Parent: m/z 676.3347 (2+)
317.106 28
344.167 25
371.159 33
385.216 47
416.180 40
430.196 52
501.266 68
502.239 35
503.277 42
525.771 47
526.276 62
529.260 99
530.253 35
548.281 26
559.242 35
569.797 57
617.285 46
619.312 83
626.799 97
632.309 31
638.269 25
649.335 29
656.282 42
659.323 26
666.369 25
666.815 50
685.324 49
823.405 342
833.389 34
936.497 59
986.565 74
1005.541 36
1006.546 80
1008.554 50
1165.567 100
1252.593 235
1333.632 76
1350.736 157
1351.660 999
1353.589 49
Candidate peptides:
- VSDNLFGAYTHK (99%)
Modifications: none | Calculated mass: 1350.6568 Da | Protein match: Transcriptional regulator MraZ (mraZ, B2UPK9) | Location: 4-15 | Organism: Akkermansia muciniphila | Measured neutral mass: 1350.655 Da | Termini: one end was not made by the enzyme | Residues whose order the peaks leave open: F6-G7, T10-K12
Annotated peaks:
| m/z | ion |
|---|---|
| 1351.660 | parent |
| 823.405 | y7 |
| 1252.593 | y11 |
| 1165.567 | y10 |
| 529.260 | b5 |
| 626.799 | y11²⁺ |
| 619.312 | y5 |
| 501.266 | a5 |
| 936.497 | y8 |
| 385.216 | y3 |
| 525.771 | y9²⁺ |
| 416.180 | b4 |
| 317.106 | int. SDN |
| 659.323 | y6-NH3 |
| 548.281 | y4 |

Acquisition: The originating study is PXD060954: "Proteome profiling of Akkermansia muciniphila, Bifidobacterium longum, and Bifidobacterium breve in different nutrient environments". The material is from Akkermansia muciniphila ATCC BAA-835. Sample conditions: strain: ATCC BAA-835; treatment: monoculture; medium: BHI base medium; material: cell pellet; time: 24 h. The digesting enzyme was trypsin. The instrument used was timsTOF Pro.